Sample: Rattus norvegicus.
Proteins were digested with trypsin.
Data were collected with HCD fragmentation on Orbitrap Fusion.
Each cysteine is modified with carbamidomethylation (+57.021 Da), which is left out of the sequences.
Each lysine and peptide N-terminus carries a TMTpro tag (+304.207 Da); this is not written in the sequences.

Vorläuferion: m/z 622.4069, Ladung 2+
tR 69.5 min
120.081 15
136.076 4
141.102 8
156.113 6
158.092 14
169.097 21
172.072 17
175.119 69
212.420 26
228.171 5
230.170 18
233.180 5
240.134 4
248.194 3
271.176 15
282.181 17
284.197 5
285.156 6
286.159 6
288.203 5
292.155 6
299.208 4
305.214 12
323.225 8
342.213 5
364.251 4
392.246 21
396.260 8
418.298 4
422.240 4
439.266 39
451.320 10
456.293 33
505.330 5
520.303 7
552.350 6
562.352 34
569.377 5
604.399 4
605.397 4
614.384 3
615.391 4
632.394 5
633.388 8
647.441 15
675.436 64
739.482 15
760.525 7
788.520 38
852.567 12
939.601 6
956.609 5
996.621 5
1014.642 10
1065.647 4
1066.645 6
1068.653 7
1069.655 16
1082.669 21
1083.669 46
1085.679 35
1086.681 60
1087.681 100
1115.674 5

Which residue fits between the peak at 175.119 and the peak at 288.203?
The gap equals 113.084 and corresponds to leucine or isoleucine (L/I), which has a residue mass of 113.084.

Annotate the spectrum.
  175.119 y1
  288.203 y2
  456.293 y4
  569.377 y5
  739.482 y7
  852.567 y8
  392.246 b1
  505.330 b2
  562.352 b3
  675.436 b4
  788.520 b5
  956.609 b7
  158.092 y1-NH3
  271.176 y2-NH3
  342.213 y3-NH3
  439.266 y4-NH3
  552.350 y5-NH3
  364.251 a1
  647.441 a4
  760.525 a5
  282.181 internal-LPA
  284.197 internal-LGL
  305.214 whole tag

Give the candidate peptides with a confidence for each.
SLGLLPALR - very high, 99%

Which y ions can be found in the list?
y1, y2, y4, y5, y7 and y8.

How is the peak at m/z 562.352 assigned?
m/z 562.352 is b3: the first 3 residues (SLG), charge 1+.